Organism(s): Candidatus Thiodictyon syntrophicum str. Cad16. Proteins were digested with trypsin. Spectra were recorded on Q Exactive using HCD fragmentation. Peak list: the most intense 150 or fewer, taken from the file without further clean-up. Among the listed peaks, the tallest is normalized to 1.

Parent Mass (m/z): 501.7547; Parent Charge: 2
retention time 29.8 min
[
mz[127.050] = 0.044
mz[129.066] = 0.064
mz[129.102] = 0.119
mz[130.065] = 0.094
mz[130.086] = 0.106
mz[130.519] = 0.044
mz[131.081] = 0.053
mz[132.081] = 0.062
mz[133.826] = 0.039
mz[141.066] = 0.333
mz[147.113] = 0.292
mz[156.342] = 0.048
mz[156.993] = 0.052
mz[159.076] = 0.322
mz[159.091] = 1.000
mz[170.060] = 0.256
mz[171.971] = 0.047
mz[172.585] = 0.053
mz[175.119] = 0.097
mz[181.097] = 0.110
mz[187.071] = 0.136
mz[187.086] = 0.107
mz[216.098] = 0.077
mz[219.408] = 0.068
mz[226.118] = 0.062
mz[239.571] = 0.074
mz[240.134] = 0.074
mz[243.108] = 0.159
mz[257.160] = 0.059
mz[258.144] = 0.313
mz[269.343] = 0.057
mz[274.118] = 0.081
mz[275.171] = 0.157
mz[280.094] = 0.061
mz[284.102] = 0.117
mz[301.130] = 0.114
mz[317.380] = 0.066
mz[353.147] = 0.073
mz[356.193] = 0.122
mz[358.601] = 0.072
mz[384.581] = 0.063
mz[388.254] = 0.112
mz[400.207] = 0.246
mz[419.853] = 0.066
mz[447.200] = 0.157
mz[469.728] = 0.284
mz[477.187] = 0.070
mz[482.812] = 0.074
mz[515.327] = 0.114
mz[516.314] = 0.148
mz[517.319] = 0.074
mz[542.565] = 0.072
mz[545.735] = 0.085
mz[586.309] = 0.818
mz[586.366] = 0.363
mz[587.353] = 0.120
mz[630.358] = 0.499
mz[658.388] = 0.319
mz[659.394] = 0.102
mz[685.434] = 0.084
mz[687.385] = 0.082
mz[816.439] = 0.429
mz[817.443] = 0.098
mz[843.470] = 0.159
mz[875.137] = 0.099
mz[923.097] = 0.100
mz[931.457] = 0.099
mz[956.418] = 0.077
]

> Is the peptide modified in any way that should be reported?
None.

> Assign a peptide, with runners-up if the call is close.
ADWNQIQK 99%

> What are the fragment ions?
147.113 is y1, 275.171 is y2, 388.254 is y3, 516.314 is y4, 630.358 is y5, 816.439 is y6, 931.457 is y7, 187.071 is b2, 129.102 is y1-H2O, 130.086 is y1-NH3, 257.160 is y2-H2O, 258.144 is y2-NH3, 400.207 is y6-NH3++, 159.076 is a2, 356.193 is internal NQI, 159.091 is immonium W, 517.319 is y4 isotope, 817.443 is y6 isotope

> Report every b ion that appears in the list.
b2.

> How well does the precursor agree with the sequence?
Calculation gives m/z 501.7538, hence an error of +1.8 ppm.

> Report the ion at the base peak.
The peak at m/z 159.091 belongs to immonium W, i.e. the immonium ion of tryptophan.

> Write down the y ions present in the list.
y1, y2, y3, y4, y5, y6 and y7.